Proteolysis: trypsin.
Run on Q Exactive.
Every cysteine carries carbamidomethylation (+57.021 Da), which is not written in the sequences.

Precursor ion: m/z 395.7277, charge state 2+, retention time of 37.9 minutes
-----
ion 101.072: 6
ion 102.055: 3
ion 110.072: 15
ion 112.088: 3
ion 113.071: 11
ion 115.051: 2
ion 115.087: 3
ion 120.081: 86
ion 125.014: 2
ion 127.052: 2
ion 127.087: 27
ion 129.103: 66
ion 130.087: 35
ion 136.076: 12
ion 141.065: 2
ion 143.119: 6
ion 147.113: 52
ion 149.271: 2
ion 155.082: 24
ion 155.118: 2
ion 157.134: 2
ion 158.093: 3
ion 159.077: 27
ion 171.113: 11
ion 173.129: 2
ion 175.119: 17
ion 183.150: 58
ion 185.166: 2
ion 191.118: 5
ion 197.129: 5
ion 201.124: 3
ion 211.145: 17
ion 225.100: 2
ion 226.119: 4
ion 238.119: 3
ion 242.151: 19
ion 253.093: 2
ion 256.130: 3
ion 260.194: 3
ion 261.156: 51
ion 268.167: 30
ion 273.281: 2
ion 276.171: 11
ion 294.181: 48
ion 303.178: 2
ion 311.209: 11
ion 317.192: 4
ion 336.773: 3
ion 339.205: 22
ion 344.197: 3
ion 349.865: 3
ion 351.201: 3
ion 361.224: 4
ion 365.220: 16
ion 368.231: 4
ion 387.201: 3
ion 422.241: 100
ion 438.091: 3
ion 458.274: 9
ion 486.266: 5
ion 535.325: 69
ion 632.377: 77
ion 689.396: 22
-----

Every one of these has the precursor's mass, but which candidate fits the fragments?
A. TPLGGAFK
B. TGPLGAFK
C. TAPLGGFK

Which one? B, TGPLGAFK. Compare the matched b and y ions: 5 for A, 10 for B and 5 for C.

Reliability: 99%
Peak assignments: 120.081 -> imm(F), 127.087 -> internal GP-CO, 129.103 -> y1-H2O, 130.087 -> y1-NH3, 141.065 -> b2-H2O, 143.119 -> internal LG-CO, 147.113 -> y1, 155.082 -> internal GP, 159.077 -> b2, 171.113 -> internal LG, 183.150 -> internal PL-CO, 211.145 -> internal PL, 238.119 -> b3-H2O, 242.151 -> internal LGA, 256.130 -> b3, 268.167 -> y5^2+, 276.171 -> y2-H2O, 294.181 -> y2, 339.205 -> internal PLGA, 351.201 -> b4-H2O, 365.220 -> y3, 422.241 -> y4, 535.325 -> y5, 632.377 -> y6, 689.396 -> y7